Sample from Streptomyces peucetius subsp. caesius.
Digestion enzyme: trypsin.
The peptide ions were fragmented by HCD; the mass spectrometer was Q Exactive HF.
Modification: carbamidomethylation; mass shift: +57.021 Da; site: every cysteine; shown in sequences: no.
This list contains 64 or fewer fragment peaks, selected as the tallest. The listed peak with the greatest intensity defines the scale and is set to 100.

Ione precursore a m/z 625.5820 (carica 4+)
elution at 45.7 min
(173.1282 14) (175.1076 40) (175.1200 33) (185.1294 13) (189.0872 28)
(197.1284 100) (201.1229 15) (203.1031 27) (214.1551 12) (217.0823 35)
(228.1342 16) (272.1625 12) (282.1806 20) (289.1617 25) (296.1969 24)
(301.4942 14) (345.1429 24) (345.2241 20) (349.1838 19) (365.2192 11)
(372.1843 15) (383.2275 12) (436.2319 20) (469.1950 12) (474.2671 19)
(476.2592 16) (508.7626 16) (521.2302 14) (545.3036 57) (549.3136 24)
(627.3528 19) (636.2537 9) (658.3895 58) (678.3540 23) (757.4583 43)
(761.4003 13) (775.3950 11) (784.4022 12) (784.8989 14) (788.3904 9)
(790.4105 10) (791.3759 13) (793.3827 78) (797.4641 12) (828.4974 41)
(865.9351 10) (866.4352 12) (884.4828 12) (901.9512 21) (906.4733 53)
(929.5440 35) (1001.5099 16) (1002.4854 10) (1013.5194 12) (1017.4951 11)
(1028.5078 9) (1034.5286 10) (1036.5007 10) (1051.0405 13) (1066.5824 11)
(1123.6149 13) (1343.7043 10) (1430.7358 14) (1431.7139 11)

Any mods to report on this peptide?
The answer is no.

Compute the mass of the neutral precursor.
M = (m/z − 1.00728) × 4 = 2498.299 Da.

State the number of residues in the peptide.
24 amino acid residues.

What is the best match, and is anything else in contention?
TTPVVSIAYHSGYGHTAVIAEAVR
Assignment confidence: near certain
Not ruled out: none

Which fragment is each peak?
[(658.3895, "y6"), (545.3036, "y5"), (757.4583, "y7"), (828.4974, "y8"), (175.1076, "a2"), (929.5440, "y9"), (175.1200, "y1"), (203.1031, "b2"), (296.1969, "int. PVV"), (345.2241, "y3"), (474.2671, "y4"), (1001.5099, "y19(2+)"), (784.8989, "y15(2+) iso1"), (1430.7358, "y14"), (1051.0405, "y20(2+)"), (1123.6149, "y11"), (866.4352, "y16(2+) iso1"), (784.4022, "y15(2+)"), (1013.5194, "b20(2+)"), (272.1625, "a3"), (383.2275, "int. PVVS"), (1066.5824, "y10"), (775.3950, "y15-18(2+)"), (1343.7043, "y13"), (865.9351, "y16(2+)")]

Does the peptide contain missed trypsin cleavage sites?
There are none.

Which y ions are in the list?
y1, y3, y4, y5, y6, y7, y8, y9, y10, y11, y13, y14, y15, y16, y19 and y20.